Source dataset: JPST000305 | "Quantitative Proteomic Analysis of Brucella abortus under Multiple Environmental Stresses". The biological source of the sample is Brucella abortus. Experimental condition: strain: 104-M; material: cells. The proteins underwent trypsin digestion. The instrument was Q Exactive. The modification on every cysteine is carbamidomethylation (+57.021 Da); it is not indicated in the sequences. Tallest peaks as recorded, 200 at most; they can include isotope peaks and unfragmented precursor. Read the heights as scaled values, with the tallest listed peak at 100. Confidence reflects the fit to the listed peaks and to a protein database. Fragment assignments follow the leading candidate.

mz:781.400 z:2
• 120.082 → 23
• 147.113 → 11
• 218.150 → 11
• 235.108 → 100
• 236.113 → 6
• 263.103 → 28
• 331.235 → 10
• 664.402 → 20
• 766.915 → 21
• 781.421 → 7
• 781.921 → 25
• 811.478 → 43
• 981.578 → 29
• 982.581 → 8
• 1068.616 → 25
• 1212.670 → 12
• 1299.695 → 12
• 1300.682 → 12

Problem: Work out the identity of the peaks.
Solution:
m/z 147.113: y1 +K
m/z 218.150: y2 +A
m/z 331.235: y3 +L
m/z 664.402: y6 +SFV
m/z 811.478: y7 +F
m/z 981.578: y9 +GI
m/z 1068.616: y10 +S
m/z 1212.670: y12 +GS
m/z 1299.695: y13 +S
m/z 263.103: b2 +DF
m/z 235.108: a2
m/z 120.082: immonium F
m/z 236.113: a2 isotope
m/z 982.581: y9 isotope

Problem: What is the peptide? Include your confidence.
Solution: DFSGSSGIFSFVLAK
How sure: 0.99

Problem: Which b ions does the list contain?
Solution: b2.

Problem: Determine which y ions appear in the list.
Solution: y1, y2, y3, y6, y7, y9, y10, y12 and y13.

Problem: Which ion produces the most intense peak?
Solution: The peak at m/z 235.108 is assigned to a2, which represents the first 2 residues (DF), charge 1+, minus CO.